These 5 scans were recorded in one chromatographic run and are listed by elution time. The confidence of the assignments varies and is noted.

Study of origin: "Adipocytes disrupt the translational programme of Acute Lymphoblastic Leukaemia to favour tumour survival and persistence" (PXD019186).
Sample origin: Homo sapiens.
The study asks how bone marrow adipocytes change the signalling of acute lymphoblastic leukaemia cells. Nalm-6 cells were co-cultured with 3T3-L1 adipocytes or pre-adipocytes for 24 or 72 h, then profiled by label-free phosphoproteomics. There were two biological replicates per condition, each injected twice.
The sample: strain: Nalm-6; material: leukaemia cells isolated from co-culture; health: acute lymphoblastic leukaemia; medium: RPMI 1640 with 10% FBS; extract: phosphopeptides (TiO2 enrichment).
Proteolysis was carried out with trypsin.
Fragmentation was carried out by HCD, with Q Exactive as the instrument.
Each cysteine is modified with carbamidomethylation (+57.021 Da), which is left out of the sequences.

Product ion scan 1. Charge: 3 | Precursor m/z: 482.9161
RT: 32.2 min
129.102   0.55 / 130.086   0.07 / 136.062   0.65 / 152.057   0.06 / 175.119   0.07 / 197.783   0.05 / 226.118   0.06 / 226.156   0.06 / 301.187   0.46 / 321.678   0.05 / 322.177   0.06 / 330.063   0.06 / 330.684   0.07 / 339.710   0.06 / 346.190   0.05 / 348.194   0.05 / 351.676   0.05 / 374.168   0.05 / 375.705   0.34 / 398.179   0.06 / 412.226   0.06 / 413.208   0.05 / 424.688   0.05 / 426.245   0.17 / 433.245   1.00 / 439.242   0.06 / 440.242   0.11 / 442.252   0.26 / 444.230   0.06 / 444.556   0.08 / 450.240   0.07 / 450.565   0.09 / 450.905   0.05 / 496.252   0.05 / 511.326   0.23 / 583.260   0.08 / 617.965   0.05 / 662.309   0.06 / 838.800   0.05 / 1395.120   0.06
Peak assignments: -
Possible identities: unknown

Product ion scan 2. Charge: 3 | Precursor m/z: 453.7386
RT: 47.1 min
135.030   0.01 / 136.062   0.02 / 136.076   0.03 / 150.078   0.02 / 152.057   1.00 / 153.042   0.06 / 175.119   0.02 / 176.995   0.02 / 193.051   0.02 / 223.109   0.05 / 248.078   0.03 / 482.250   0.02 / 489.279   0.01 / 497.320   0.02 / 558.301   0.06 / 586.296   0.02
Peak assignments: -
Possible identities: unassigned

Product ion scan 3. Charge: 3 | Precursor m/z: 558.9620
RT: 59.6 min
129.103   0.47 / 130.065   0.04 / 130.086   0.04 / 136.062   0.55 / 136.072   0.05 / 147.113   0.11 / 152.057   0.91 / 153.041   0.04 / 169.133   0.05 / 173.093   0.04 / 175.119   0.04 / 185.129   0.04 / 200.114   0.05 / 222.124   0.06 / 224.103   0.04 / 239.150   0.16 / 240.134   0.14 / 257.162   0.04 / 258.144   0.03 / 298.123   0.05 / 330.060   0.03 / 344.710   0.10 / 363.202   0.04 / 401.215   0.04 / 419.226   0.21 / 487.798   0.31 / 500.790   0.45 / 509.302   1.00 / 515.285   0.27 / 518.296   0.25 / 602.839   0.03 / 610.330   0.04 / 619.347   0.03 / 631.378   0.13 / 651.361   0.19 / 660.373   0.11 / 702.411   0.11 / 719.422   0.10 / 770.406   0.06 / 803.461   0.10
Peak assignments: -
Possible identities: no confident match

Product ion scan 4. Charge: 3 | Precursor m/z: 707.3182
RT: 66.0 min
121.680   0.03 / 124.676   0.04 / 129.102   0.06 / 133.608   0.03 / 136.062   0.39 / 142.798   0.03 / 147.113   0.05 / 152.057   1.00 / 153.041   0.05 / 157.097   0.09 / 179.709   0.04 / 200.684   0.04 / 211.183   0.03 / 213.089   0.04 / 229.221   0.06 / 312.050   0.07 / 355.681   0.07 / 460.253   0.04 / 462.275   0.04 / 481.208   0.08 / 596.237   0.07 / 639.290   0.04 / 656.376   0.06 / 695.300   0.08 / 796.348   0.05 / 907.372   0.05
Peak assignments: -
Possible identities: unidentified

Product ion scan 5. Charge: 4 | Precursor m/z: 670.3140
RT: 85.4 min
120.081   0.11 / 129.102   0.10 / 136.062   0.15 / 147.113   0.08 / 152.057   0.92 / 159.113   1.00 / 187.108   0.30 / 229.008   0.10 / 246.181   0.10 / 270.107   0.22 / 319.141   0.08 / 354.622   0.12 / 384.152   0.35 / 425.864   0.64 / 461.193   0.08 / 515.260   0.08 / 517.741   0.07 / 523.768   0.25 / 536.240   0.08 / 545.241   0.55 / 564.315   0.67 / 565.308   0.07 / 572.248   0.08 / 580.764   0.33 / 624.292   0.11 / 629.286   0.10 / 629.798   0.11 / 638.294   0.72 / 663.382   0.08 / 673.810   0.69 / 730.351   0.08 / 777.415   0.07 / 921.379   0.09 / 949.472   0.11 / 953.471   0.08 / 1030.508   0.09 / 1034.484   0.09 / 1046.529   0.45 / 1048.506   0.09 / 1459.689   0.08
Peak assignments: -
Possible identities: unidentified